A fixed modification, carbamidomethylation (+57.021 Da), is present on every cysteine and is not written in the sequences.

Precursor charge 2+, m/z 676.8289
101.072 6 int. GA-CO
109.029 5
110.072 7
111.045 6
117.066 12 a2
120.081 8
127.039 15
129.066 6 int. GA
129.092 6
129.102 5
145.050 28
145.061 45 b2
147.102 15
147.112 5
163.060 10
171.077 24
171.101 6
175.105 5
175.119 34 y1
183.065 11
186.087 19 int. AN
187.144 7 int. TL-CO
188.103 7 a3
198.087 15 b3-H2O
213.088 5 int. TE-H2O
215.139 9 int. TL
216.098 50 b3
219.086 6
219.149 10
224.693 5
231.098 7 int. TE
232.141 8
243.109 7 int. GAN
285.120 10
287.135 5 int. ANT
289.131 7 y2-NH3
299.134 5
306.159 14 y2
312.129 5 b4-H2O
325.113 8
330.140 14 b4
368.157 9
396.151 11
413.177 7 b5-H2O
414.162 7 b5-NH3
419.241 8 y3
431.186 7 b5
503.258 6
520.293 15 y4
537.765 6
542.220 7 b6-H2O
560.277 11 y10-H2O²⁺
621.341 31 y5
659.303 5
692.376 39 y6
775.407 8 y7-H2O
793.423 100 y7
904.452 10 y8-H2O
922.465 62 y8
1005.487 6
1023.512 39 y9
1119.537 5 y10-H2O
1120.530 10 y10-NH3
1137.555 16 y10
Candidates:
  SGANTETATTLMR (confidence 99%)
PTMs: none; Elemental formula: C53H93N17O22S; Calculated monoisotopic mass: 1351.6402 Da; Matched intensity: 72%; Cleavages seen: 11 of 12; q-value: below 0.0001; Source protein: Uncharacterized protein (CHLRE_11g468850v5, A0A2K3D882); Location: 102-114; Protein's organism: Chlamydomonas reinhardtii; Neutral mass: 1351.643 Da

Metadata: Sample species: Chlamydomonas reinhardtii. Experimental condition: strain: 21gr (CC-1690, mt+); genotype: wild type; material: cilia. Protease used: trypsin. Instrument used: Q Exactive HF. Fragmentation used: HCD.